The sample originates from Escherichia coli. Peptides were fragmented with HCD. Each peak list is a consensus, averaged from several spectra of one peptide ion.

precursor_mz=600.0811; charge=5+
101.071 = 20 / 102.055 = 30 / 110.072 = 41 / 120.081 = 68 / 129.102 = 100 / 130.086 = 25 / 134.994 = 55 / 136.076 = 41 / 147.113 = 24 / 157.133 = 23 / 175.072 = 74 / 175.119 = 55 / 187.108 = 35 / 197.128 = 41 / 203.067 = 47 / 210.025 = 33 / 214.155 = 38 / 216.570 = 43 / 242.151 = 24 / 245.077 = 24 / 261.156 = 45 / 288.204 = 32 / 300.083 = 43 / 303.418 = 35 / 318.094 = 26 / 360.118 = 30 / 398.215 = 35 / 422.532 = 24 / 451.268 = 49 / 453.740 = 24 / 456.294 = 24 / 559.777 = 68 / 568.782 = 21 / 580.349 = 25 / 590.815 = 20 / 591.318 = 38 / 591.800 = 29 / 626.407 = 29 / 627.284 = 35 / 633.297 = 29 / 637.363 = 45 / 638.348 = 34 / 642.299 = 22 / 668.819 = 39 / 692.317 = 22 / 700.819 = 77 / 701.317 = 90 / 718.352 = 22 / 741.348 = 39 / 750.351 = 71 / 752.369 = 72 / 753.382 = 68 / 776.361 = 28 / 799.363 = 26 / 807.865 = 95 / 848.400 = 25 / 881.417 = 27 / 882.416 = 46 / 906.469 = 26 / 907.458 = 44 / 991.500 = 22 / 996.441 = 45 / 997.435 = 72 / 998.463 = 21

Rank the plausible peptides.
QILKNPDDPDM(ox)VDVFM(ox)DHLDIDHNK
Chance of being right: 0.99

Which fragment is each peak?
y1 +K: 147.11
y2 +N: 261.16
y3 +H: 398.22
y6 +DID: 741.35
y8 +HL: 991.50
y10^2+ +M(ox)D: 627.28
y11^2+ +F: 700.82
y12^2+ +V: 750.35
y13^2+ +D: 807.87
b2 +QI: 242.15
b10^2+: 568.78
b11^2+ +M(ox): 642.30
y1-18: 129.10
y1-17: 130.09
y11-64^2+: 668.82
y12-64^2+: 718.35
y13-17^2+: 799.36
y14-18^2+: 848.40
b5-17: 580.35
b8-18: 906.47
b8-17: 907.46
b8-18^2+: 453.74
b10-18^2+: 559.78
b11-18^2+: 633.30
a1: 101.07
a2: 214.16
internal PDM(ox): 360.12
immonium H: 110.07
immonium F: 120.08
y11^2+ 13C: 701.32